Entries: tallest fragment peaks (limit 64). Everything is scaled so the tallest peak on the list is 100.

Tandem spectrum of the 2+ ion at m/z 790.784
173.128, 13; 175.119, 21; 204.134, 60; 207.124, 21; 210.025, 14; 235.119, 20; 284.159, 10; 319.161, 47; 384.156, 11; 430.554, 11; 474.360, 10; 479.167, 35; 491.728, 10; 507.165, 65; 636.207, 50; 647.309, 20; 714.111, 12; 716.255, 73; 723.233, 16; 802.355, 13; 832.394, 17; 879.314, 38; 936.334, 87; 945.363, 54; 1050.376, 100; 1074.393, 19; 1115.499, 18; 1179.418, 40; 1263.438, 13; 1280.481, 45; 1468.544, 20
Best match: C[Pyro-carbamidomethyl]EPHESTC[Carbamidomethyl]YDDGK, outside chance, 35%; or anything else, favoured, 65%
Observed mass: 1579.553 Da
Matched peaks: 507.165 b4, 204.134 y2, 945.363 y8, 636.207 b5, 319.161 y3, 479.167 a4, 723.233 b6

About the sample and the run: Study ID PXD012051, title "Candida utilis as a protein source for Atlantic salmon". Sample origin: Salmo salar. Experimental condition: material: blood plasma. The peptides result from digestion with trypsin. The instrument used was Q Exactive.